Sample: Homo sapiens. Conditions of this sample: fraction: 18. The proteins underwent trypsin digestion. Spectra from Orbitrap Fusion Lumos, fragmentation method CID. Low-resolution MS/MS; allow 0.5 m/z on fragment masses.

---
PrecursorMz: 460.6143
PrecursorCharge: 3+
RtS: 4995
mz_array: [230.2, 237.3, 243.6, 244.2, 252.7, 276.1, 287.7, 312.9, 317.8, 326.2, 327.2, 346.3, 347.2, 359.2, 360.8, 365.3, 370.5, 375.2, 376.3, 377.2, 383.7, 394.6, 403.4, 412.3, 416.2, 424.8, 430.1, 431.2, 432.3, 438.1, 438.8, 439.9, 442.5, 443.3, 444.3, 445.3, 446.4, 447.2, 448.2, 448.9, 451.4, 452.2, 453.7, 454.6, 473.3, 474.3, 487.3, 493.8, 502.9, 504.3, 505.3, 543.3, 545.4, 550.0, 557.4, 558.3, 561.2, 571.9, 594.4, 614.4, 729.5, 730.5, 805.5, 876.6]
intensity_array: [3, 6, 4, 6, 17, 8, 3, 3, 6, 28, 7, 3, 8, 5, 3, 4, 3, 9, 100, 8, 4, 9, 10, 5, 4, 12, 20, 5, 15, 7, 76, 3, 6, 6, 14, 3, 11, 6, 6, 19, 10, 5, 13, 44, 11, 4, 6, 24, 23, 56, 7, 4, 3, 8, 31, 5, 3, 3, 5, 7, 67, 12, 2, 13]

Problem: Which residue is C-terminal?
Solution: K (lysine).

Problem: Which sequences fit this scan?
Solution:
- [TMT6plex]-TIIGDFQK[TMT6plex] (prob. 99%)

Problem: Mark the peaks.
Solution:
ion	m/z
y1	376.3
b6²⁺	438.8
b5	729.5
y2	504.3
parent-H2O³⁺	454.6
b3	557.4
y3²⁺	326.2
b7-H2O²⁺	493.8
b7²⁺	502.9
y2²⁺	252.7
b2	444.3
b6	876.6
b5+i	730.5
y5-H2O²⁺	403.4
y1+i	377.2
y2+i	505.3
b4	614.4
y2-NH3	487.3
y5²⁺	412.3
b3+i	558.3
b5²⁺	365.3
b2+i	445.3
y5-H2O	805.5

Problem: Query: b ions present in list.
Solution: b2, b3, b4, b5, b6 and b7.

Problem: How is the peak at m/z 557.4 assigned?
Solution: The peak at m/z 557.4 comes from b3, that is, the first 3 residues (TII), charge 1+.

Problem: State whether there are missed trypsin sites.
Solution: No site was missed.

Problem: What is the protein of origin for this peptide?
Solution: Synapse-associated protein 1 (SYAP1, Q96A49), residues 99 to 106.